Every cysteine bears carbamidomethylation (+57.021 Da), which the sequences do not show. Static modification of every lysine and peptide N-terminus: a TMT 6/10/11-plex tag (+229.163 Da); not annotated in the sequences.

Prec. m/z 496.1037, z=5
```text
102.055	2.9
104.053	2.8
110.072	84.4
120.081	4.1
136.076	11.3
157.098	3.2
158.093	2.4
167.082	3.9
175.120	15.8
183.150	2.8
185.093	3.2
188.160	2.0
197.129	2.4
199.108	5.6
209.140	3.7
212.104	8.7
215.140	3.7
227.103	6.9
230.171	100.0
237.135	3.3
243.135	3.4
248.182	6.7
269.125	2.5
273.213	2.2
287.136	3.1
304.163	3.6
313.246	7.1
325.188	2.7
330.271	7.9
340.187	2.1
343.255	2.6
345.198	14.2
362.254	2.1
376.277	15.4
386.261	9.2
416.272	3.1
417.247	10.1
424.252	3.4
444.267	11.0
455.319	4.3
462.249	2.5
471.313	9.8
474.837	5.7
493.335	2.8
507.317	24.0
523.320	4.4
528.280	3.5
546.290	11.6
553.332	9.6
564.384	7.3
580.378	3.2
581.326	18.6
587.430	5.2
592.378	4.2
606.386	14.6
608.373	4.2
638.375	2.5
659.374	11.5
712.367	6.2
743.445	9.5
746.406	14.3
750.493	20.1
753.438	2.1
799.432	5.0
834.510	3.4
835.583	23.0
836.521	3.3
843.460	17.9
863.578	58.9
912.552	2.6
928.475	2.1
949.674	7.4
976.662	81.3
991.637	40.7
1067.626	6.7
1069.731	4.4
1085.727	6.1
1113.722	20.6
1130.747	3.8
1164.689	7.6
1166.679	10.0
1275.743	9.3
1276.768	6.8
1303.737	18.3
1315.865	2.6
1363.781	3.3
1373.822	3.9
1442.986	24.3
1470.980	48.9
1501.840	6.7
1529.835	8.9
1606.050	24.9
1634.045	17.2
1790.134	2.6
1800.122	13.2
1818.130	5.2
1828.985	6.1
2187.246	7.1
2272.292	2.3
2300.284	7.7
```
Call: KYIIHKYPSLELER (high, 99%)
Mods: only the fixed ones | Calculated mass: 2475.4822 Da | Error: -0.0 ppm | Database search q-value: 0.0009 | Protein match: Heterochromatin protein 1-binding protein 3 (HP1BP3, Q5SSJ5) | Residues: 185-198
Ion assignments:
immonium E 102.055
immonium H 110.072
immonium Y 136.076
internal PS-CO 157.098
y_1-NH3 158.093
internal PS-H2O 167.082
y_1 175.120
internal PS 185.093
internal LE-CO 215.140
tag ion 230.171
internal LE 243.135
y_2-NH3 287.136
y_2 304.163
y_3 417.247
y_4-H2O 528.280
y_4 546.290
b_1 587.430
y_5 659.374
y_6 746.406
b_2 750.493
a_3 835.583
y_7 843.460
b_3 863.578
b_4 976.662
a_5 1085.727
b_5 1113.722
y_9 1363.781
a_6 1442.986
b_6 1470.980
a_7 1606.050
b_7 1634.045
a_9 1790.134
b_9-H2O 1800.122
b_9 1818.130

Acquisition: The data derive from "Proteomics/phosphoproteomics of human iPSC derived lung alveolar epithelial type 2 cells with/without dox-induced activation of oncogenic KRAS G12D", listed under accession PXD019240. Material from Homo sapiens was analysed. Conditions of this sample: strain: iPSC line with NKX2-1 GFP and SFTPC tdTomato reporters; material: iPSC-derived alveolar epithelial type 2 cells; genotype: doxycycline-inducible KRAS G12D in AAVS1; extract: whole proteome; tmt mix: doxycycline vs vehicle. Digestion protease: trypsin. Note that the instrument was Q Exactive HF-X. Fragments with a clear isotope pattern were recalculated as singly charged ions.